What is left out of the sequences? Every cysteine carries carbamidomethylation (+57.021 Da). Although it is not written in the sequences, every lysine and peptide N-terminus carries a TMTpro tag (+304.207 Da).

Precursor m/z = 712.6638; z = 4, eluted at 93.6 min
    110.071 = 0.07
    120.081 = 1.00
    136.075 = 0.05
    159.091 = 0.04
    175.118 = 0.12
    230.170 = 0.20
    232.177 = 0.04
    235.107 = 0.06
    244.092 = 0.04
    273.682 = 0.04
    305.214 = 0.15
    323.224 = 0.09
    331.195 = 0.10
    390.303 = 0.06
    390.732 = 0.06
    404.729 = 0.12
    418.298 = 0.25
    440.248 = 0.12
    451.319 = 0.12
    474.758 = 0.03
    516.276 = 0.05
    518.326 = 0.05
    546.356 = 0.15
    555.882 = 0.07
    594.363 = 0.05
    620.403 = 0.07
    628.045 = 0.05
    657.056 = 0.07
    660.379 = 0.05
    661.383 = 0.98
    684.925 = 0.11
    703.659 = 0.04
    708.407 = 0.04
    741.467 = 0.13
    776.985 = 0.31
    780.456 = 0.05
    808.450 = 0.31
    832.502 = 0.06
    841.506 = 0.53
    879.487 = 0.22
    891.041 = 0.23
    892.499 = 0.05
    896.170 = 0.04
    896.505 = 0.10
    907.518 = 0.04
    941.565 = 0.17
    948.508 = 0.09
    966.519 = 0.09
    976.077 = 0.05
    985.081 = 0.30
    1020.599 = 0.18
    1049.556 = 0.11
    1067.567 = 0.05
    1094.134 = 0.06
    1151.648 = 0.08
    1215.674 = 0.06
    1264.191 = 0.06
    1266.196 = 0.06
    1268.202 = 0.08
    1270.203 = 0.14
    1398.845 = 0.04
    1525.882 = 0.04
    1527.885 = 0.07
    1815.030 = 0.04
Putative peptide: LQDFASTVEALEE[+14.0157]GKKR - favoured, 70%; else LQDFASTVEALEEGKKR[+14.0157] - outside chance, 10%; else LQDFASTVEALE[+14.0157]EGKKR - outside chance, 5%
These differ only in where the modification sits.
Protein match: Myosin-11 (MYH11, P35749); Position in protein: 1380-1396; Organism: Homo sapiens
Assignments (best match): 120.08 imm(F), 175.12 y1, 244.09 internal QD, 305.21 whole tag, 390.30 a1, 418.30 b1, 518.33 y8^3+, 546.36 b2, 594.36 y10^3+, 620.40 y5^2+, 628.05 y11^3+, 657.06 y12^3+, 661.38 b3, 684.93 y6^2+, 708.41 p-NH3^4+, 741.47 y7^2+, 776.99 y8^2+, 780.46 a4, 808.45 b4, 832.50 y9-H2O^2+, 841.51 y9^2+, 879.49 b5, 891.04 y10^2+, 941.57 y11^2+, 948.51 b6-H2O, 966.52 b6, 976.08 y12-H2O^2+, 985.08 y12^2+, 1020.60 y13^2+, 1049.56 b7-H2O, 1067.57 b7, 1094.13 y14^2+, 1151.65 y15^2+, 1215.67 y16^2+

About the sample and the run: The sample originates from Homo sapiens. Proteins were digested with trypsin. The spectra come from Orbitrap Exploris 480, and fragmentation was by HCD.